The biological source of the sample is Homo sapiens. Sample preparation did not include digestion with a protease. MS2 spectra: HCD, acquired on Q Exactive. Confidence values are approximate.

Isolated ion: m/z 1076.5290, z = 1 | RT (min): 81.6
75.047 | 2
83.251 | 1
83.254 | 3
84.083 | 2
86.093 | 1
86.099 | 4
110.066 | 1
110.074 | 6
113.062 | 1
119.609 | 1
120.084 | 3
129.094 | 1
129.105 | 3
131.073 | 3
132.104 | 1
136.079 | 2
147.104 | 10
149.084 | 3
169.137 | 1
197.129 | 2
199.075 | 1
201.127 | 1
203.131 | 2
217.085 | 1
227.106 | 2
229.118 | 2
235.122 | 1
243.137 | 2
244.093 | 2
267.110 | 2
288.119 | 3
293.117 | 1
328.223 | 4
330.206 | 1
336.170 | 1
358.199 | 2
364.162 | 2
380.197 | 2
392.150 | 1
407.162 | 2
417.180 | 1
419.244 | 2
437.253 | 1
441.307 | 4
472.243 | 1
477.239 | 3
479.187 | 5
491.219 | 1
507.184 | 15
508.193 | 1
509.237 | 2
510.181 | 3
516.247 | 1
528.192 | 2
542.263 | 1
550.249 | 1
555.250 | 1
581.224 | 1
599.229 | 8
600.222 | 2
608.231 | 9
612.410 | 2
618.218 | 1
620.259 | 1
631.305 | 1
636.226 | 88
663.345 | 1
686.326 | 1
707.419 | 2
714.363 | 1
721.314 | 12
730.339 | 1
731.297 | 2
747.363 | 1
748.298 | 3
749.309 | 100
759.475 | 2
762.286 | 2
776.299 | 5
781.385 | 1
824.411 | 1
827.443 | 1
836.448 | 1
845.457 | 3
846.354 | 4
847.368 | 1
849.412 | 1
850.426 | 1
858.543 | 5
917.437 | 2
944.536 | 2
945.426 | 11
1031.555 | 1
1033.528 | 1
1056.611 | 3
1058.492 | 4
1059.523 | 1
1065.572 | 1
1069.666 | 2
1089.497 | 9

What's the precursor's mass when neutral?
With 1.00728 as the proton mass, (m/z − 1.00728) × 1 = 1075.522 Da.

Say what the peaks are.
y1+ at 132.10, y3+ at 328.22, y4+ at 441.31, y6+ at 707.42, y7+ at 836.45, b4+ at 507.18, b5+ at 636.23, b6+ at 749.31, b7+ at 846.35, b8+ at 945.43, b5-H2O+ at 618.22, b6-H2O+ at 731.30, a4+ at 479.19, a5+ at 608.23, a6+ at 721.31, a8+ at 917.44, int PV at 197.13, int EH at 267.11, int EHEL at 509.24, immonium H at 110.07

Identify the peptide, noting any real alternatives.
[Gln->pyro-Glu]-QEEHELPVL
Confidence in the match: 0.99

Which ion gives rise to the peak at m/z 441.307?
It is y4+ at m/z 441.307: the last 4 residues (LPVL), charge 1+.